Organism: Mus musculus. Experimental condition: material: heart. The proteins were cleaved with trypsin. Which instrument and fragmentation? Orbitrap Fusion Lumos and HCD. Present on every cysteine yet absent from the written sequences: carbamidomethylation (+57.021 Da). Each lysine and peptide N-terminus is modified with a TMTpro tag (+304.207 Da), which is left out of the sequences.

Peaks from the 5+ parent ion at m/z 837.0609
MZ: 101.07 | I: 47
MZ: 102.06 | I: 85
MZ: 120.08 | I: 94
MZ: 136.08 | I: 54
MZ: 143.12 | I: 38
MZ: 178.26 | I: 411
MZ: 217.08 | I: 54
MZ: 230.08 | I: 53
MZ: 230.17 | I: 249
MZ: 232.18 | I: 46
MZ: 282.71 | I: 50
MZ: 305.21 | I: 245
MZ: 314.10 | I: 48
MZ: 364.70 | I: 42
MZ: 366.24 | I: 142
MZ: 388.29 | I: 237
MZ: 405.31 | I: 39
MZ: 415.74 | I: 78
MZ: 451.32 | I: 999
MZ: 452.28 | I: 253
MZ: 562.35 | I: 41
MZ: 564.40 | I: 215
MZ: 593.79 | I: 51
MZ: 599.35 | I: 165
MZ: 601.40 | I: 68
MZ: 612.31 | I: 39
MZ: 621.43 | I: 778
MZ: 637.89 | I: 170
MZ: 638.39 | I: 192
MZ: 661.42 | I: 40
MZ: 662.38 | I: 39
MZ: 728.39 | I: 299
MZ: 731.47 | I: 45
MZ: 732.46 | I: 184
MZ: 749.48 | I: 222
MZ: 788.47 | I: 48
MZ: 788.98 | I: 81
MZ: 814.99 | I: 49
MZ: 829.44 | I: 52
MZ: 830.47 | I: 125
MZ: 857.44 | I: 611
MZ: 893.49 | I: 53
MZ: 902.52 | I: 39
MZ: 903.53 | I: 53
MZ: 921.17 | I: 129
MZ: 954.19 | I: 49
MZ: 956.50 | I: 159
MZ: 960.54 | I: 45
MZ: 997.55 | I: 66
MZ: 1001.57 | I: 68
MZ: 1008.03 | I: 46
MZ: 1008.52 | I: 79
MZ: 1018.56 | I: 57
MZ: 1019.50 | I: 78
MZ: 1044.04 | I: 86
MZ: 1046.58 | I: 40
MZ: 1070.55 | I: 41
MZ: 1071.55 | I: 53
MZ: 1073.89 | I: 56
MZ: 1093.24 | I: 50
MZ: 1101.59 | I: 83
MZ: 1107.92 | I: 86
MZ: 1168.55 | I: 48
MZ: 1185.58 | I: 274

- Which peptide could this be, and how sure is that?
  FFEEVNDPAKNDALEKVEDDTLQGLK
Confidence: very high, 99%

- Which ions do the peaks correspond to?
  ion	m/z
y1	451.32
y2	564.40
y2 2+	282.71
y3	621.43
y4	749.48
b1	452.28
b2	599.35
b3	728.39
b4	857.44
b5	956.50
b6	1070.55
b7	1185.58
b10 2+	893.49
b12 2+	1008.03
y4-H2O	731.47
y4-NH3	732.46
b7-NH3	1168.55
a4	829.44
int(DT)	217.08
int(ND)	230.08
int(EK)	562.35
int(PAK)	601.40
int(EKV)	661.42
int(KND)	662.38
int(PAKND)	830.47
Imm-Q	101.07
Imm-E	102.06
Imm-F	120.08
cleaved tag	305.21
b12 2+ M+1	1008.52
b6 M+1	1071.55

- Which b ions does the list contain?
  b1, b2, b3, b4, b5, b6, b7, b10 and b12.

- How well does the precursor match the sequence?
  We calculate m/z 837.0610, so the error is -0.1 ppm.

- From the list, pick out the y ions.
  y1, y2, y3 and y4.